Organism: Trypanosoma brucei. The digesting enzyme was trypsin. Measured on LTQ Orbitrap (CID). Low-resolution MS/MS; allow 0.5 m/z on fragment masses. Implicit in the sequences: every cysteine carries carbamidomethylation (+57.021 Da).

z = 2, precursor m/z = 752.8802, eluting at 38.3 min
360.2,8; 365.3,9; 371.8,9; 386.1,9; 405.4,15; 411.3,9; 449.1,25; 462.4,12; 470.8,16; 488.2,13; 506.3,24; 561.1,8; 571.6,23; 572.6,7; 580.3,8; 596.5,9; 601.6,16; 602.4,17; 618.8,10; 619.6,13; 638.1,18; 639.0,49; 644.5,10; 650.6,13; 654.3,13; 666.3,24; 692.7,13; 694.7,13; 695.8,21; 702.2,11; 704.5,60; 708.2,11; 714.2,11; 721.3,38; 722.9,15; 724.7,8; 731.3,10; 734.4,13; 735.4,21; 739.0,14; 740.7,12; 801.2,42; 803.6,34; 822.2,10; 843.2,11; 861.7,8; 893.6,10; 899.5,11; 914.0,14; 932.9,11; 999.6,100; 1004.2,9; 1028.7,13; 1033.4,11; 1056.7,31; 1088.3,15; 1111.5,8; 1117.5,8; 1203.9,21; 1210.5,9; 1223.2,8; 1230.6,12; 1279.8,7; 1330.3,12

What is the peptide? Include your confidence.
{"[+42.0106]-MQFGPVVSEAEIR": "99%"}

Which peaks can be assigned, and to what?
999.6 y9, 704.5 y6, 801.2 b7, 803.6 y7, 1056.7 y10, 449.1 b3, 506.3 b4, 602.4 y11^2, 488.2 y4 or b4-18, 702.2 b6

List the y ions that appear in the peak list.
y6, y7, y9, y10 and y11.

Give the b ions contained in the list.
b3, b4, b6 and b7.

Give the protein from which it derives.
RNasePH-like protein exosome-associated protein 1 Rrp42 homologue (TbEAP1, Q4GYW4), residues 1 to 13.

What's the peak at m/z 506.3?
The annotation at m/z 506.3 is b4, which stands for the first 4 residues (MQFG), charge 1+.